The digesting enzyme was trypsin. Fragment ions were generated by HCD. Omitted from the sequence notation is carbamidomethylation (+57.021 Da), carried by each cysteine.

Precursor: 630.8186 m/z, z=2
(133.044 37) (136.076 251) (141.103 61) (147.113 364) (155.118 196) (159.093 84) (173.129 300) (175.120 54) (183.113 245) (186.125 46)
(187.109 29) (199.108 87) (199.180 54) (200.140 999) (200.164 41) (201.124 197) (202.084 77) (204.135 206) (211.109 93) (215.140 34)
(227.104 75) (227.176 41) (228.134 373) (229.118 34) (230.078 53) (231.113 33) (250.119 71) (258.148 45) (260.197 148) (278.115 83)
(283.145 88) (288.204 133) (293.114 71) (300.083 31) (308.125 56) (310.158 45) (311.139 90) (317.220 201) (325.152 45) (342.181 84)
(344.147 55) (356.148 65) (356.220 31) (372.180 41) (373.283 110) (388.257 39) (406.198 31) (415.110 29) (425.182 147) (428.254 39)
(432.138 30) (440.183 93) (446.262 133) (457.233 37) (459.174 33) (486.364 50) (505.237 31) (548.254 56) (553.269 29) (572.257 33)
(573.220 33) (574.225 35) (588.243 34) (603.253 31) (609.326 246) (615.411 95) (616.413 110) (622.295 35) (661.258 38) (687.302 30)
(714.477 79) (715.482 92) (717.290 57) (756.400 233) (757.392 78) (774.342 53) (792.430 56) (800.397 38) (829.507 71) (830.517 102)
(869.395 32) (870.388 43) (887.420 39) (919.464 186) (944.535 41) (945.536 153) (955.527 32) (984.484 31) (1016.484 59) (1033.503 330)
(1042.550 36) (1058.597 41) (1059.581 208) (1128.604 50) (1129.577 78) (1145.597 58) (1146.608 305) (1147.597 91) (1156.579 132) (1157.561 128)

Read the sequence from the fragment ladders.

Precursor m/z 630.8186, charge 2+, neutral mass 1259.623 Da.

The y series goes from the C-terminus, and its starting value is water plus a proton (19.018):
y1 147.113: +128.095 = K
y2 204.135: +57.022 = G
y3 317.220: +113.085 = L/I
y4 446.262: +129.042 = E
y5 609.326: +163.064 = Y
y6 756.400: +147.074 = F
y7 919.464: +163.064 = Y
y8 1033.503: +114.039 = N
Gap between the last y ion and the whole peptide (MH+): 227.13 = a gap (could be A + R, or L/I + N, or Q + V, in either order)

b series, reading in from the N-terminus, initial value a proton (1.007):
b2 228.134: +227.127 = a gap (could be A + R, or L/I + N, or Q + V, in either order)
b3 342.181: +114.047 = N
b4 505.237: +163.056 = Y

Reading, N- to C-terminus: [gap 227.127]NYFYELGK (unresolved stretches are given as masses). L is written for L/I.

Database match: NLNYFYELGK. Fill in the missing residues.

227.127: NL, 227.127 by calculation
The whole peptide comes to 1259.619 Da, against 1259.623 measured.

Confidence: very strong, 99%
Annotation: 147.113 -> y1, 204.135 -> y2, 317.220 -> y3, 446.262 -> y4, 609.326 -> y5, 756.400 -> y6, 919.464 -> y7, 1033.503 -> y8, 228.134 -> b2, 342.181 -> b3, 505.237 -> b4, 186.125 -> y2-H2O, 187.109 -> y2-NH3, 428.254 -> y4-H2O, 1016.484 -> y8-NH3, 211.109 -> b2-NH3, 325.152 -> b3-NH3, 200.140 -> a2, 250.119 -> internal NY-CO, 278.115 -> internal NY, 283.145 -> internal YF-CO, 293.114 -> internal YE, 311.139 -> internal YF, 406.198 -> internal YEL, 425.182 -> internal NYF, 440.183 -> internal FYE, 553.269 -> internal FYEL, 588.243 -> internal NYFY, 136.076 -> imm. Y
Looks chimeric with: LSNDDVEILLK (2+, m/z 629.85): 201.124 -> b2, 260.197 -> y2, 373.283 -> y3, 486.364 -> y4, 615.411 -> y5, 714.477 -> y6, 829.507 -> y7, 944.535 -> y8